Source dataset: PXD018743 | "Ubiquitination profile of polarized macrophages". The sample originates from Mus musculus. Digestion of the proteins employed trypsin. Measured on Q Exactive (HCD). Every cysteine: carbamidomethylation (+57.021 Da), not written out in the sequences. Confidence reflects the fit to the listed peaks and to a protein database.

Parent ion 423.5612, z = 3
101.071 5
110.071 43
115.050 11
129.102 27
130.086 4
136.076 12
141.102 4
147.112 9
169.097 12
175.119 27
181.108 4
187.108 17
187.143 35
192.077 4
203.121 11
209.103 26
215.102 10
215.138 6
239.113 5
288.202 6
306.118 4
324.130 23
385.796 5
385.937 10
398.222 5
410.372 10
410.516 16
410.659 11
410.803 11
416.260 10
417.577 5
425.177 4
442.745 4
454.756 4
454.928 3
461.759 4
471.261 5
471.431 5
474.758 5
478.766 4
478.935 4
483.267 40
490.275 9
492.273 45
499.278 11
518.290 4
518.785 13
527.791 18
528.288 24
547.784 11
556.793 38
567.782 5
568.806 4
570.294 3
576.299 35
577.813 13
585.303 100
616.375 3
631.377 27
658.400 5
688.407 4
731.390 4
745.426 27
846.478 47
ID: VDAHTSK(+114.04)QLR 99%
Modifications: a diglycine remnant of ubiquitin on K7; Formula: C52H89N19O18; Precursor error: -1.2 ppm; Backbone bonds with an ion: 9 of 9; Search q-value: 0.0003; From protein: HEAT repeat-containing protein 1 (Heatr1, G3X9B1); Position in protein: 1501-1510; Protein's organism: Mus musculus; Neutral mass: 1267.662 Da
Fragment matches:
m/z 585.30: y9(2+)
m/z 846.48: y6
m/z 492.27: y7(2+)
m/z 110.07: imm. H
m/z 483.27: y7-18(2+)
m/z 576.30: y9-18(2+)
m/z 175.12: y1
m/z 745.43: y5
m/z 209.10: AH internal
m/z 324.13: DAH internal
m/z 527.79: y8(2+)
m/z 187.11: a2
m/z 518.79: y8-18(2+)
m/z 547.78: b9(2+)
m/z 215.10: b2
m/z 416.26: y3
m/z 288.20: y2
m/z 101.07: imm. Q
m/z 239.11: HT internal
m/z 658.40: y4
m/z 425.18: DAHT internal
m/z 181.11: AH-28 internal